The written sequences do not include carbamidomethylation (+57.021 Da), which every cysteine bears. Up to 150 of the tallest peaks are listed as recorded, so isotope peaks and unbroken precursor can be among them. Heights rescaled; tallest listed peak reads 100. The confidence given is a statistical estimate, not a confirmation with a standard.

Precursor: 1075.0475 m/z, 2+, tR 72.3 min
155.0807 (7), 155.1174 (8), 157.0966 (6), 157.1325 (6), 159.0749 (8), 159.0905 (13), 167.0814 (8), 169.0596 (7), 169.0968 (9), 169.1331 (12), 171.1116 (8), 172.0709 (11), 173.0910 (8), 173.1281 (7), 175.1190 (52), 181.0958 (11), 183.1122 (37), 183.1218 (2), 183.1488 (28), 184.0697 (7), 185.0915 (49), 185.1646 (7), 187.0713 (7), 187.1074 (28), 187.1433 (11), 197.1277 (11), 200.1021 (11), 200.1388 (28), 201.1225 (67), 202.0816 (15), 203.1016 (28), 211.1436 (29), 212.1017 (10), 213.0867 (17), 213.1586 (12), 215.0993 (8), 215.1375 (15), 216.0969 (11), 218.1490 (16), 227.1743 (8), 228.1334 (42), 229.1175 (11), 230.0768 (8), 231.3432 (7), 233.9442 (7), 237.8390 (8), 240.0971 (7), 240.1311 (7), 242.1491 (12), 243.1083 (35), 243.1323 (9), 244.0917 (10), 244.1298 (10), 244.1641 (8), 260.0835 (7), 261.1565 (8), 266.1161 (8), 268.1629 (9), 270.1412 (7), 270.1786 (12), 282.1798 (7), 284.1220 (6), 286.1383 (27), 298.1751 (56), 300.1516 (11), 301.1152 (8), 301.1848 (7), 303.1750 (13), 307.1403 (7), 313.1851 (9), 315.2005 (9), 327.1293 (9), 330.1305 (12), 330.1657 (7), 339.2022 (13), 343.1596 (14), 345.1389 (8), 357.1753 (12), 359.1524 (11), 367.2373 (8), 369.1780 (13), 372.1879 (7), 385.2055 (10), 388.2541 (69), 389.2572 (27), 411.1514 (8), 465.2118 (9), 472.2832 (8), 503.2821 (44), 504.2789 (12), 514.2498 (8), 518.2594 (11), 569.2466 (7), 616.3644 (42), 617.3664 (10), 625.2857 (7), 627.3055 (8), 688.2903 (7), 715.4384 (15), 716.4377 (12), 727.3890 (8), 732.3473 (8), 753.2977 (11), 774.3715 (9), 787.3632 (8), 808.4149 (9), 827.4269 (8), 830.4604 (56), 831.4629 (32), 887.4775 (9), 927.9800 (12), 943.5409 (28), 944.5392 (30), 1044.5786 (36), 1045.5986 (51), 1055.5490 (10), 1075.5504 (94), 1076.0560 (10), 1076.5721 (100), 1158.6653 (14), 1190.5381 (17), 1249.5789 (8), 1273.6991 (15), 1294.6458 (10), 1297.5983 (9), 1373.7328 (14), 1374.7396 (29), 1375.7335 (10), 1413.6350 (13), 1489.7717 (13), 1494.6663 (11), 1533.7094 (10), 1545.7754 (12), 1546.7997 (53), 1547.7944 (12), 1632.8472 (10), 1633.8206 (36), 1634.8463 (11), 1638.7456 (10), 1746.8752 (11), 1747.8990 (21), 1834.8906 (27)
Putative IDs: {"TTLSNSGDTDLTIDVLDGLAK": 0.99}
Chemical formula: C90H153N23O37; Theoretical neutral mass: 2148.0798 Da; Error: +0.3 ppm; Explained intensity: 33%; Bond coverage: 13 of 20; Protein match: Uncharacterized protein (PHATRDRAFT_54686, B7G2A6); Position in protein: 243-263; Protein's organism: Phaeodactylum tricornutum
Marked peaks:
y2+: 218.1490
y4+: 388.2541
y5+: 503.2821
y6+: 616.3644
y7+: 715.4384
y8+: 830.4604
y9+: 943.5409
y10+: 1044.5786
y13+: 1373.7328
y15+: 1545.7754
y16+: 1632.8472
y17+: 1746.8752
b2+: 203.1016
b15+: 1533.7094
y2-H2O+: 200.1388
y2-NH3+: 201.1225
y16-NH3++: 808.4149
b2-H2O+: 185.0915
b3-H2O+: 298.1751
b4-H2O+: 385.2055
int. GLA: 242.1491
int. LDG: 286.1383
int. TDL: 330.1657
int. DGLA: 357.1753
y4+ 13C: 389.2572
y6+ 13C: 617.3664
y7+ 13C: 716.4377
y8+ 13C: 831.4629
y9+ 13C: 944.5392

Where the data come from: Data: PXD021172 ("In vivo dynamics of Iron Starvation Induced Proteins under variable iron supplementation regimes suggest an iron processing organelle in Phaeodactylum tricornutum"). Taxonomy: Phaeodactylum tricornutum. Enzyme used for proteolysis: trypsin. MS used: Q Exactive Plus.